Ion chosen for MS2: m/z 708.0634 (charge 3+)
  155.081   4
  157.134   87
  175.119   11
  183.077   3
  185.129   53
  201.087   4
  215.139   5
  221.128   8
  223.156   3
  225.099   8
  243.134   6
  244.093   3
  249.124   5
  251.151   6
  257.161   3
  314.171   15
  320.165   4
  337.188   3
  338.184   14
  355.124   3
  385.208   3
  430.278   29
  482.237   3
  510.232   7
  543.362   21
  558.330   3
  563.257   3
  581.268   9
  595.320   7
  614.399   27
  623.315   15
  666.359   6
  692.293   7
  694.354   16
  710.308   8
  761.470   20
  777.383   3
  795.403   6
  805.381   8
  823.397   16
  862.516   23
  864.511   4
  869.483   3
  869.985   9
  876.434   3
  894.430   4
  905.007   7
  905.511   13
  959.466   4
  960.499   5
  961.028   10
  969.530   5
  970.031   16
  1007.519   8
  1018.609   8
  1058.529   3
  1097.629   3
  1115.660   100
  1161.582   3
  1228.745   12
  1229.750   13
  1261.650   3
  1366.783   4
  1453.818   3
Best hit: ALEAGDISHLPGVTFALGVVR (very strong)
Elemental formula: C96H156N26O28; Error: +4.8 ppm; Explained intensity: 74%; Bonds covered: 13 of 20; Precursor neutral mass: 2121.168 Da
Fragment annotation: 1115.660 (y11), 157.134 (a2), 185.129 (b2), 430.278 (y4), 614.399 (y6), 862.516 (y8), 543.362 (y5), 761.470 (y7), 314.171 (b3), 338.184 (int ISH), 905.511 (y18^2 M+1), 1229.750 (y12 M+1), 1228.745 (y12), 175.119 (y1), 221.128 (int TF-CO), 1018.609 (y10), 1007.519 (b10), 225.099 (int SH), 905.007 (y18^2), 251.151 (int HL), 243.134 (int LE), 969.530 (y19^2), 249.124 (int TF), 215.139 (int LE-CO), 894.430 (b9), 155.081 (int PG), 201.087 (int EA), 869.483 (y17^2), 1161.582 (b12), 385.208 (b4), 223.156 (int HL-CO), 558.330 (y11^2), 257.161 (y2-NH3), 244.093 (int AGD), 183.077 (int EA-H2O)

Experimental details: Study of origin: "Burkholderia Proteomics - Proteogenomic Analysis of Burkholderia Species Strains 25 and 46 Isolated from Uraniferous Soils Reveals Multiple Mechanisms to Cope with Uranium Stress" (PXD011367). Species: Burkholderia sp. H5.7(2011). The sample: strain: SRS-46; genome: SAMN08567954; material: cells; treatment: untreated (no uranium); dose: 0 µM uranium; time: 1 day; medium: 4 M medium with 0.04% yeast extract. Digestion was done with trypsin. Measured on Q Exactive.